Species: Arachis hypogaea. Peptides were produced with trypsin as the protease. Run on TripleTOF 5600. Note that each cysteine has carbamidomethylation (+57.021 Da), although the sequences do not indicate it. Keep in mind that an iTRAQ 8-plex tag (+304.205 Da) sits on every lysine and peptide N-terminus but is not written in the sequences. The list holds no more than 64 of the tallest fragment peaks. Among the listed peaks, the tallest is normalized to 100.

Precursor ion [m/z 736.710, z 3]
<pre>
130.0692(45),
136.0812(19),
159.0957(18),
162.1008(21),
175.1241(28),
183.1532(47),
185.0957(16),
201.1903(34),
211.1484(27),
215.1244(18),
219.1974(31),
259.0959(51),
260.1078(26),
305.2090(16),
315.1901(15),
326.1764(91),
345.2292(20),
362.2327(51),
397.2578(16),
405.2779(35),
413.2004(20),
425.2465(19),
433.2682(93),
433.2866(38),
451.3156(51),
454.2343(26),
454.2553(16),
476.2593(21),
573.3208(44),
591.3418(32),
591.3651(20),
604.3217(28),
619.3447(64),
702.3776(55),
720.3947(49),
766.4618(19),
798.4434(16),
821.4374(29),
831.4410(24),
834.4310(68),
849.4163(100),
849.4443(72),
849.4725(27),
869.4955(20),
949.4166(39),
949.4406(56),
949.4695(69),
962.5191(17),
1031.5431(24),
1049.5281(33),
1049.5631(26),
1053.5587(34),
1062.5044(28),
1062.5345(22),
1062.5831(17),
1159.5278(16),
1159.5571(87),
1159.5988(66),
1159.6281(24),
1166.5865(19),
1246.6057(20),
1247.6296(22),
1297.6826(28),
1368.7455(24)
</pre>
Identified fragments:
| m/z | ion |
|---|---|
| 345.23 | y3 |
| 476.26 | y4 |
| 604.32 | y5 |
| 834.43 | y7 |
| 949.47 | y8 |
| 1062.53 | y9 |
| 1159.60 | y10 |
| 1246.61 | y11 |
| 362.23 | b1 |
| 433.27 | b2 |
| 619.34 | b3 |
| 720.39 | b4 |
| 849.44 | b5 |
| 962.52 | b6 |
| 1049.56 | b7 |
| 702.38 | b4-H2O |
| 831.44 | b5-H2O |
| 1031.54 | b7-H2O |
| 405.28 | a2 |
| 591.37 | a3 |
| 821.44 | a5 |
| 413.20 | int. SPLD |
| 305.21 | tag ion |
Proposed peptide: GAWTELSPLDVMQMLGR
Probability correct: 99%
Mods: only the fixed ones
Molecular formula: C90[13C]7H158N25[15N]O28S2
Monoisotopic mass: 2207.1385 Da
Matched intensity: 41%
Backbone bonds with an ion: 13 of 16
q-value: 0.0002
Precursor neutral mass: 2207.108 Da
Order not fixed by the main ion series: V11-M12, L15-R17